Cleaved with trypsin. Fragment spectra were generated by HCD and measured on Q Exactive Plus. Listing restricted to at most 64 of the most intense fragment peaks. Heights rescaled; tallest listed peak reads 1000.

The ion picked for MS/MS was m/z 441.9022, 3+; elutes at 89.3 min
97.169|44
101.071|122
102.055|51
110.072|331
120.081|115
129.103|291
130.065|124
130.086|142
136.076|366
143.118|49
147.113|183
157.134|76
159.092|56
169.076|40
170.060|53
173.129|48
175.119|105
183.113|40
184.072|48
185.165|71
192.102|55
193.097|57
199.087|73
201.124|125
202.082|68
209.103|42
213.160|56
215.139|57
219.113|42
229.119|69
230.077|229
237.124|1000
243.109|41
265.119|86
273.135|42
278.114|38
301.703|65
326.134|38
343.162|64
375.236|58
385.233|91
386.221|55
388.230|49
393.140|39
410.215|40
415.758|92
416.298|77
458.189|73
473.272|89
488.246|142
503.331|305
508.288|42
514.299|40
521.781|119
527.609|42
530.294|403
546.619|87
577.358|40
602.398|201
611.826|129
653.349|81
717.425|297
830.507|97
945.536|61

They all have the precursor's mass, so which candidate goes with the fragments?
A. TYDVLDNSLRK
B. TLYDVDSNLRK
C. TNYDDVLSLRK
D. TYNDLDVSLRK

Chosen: D (TYNDLDVSLRK). Counting the matched b and y ions gives 6 for A, 4 for B, 8 for C and 13 for D.

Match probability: 99%
Fragment matches:
y1-H2O 129.103
y1-NH3 130.086
immonium Y 136.076
y1 147.113
internal SL-CO 173.129
internal SL-H2O 183.113
internal SL 201.124
internal ND-CO 202.082
internal DL 229.119
internal ND 230.077
a2 237.124
b2 265.119
internal YN 278.114
y5^2+ 301.703
internal NDL 343.162
internal YND 393.140
y7^2+ 415.758
y3 416.298
internal NDLD 458.189
y8^2+ 473.272
y4 503.331
y9-NH3^2+ 521.781
y9^2+ 530.294
y5 602.398
y10^2+ 611.826
y6 717.425
y7 830.507
y8 945.536